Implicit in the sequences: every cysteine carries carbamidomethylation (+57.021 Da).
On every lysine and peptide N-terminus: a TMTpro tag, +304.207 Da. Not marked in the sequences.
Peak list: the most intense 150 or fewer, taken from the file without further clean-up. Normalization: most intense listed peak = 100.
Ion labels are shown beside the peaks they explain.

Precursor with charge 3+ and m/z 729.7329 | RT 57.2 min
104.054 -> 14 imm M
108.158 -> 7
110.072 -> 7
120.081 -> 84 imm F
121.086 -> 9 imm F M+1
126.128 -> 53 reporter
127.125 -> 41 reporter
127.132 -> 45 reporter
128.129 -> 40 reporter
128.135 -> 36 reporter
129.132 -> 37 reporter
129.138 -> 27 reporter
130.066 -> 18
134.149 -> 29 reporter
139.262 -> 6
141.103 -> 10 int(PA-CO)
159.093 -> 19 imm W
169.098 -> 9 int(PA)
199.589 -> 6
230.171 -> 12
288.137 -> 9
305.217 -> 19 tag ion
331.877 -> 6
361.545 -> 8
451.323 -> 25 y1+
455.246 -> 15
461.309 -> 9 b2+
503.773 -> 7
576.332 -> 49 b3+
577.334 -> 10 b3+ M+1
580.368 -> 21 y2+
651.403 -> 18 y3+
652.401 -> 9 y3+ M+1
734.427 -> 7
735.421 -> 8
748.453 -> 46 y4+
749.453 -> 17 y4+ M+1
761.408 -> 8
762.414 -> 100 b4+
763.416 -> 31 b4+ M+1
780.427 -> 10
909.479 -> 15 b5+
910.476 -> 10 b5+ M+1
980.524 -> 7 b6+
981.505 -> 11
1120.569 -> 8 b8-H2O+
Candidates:
  GVDWFASAIGMPAEK (firm, 99%)
Modifications: only the fixed ones
Calculated mass: 2186.1691 Da
Intensity explained: 85%
From protein: Major facilitator superfamily domain-containing protein 10 (Mfsd10, Q9D2V8)
Position in protein: 68-82
Organism: Mus musculus
Stretches of unproven order: G1-V2, S7-M11

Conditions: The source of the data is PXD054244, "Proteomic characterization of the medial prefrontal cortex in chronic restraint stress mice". Taxonomy: Mus musculus. Sample details: material: medial prefrontal cortex. Proteolysis: trypsin. Spectrometer: Orbitrap Fusion Lumos.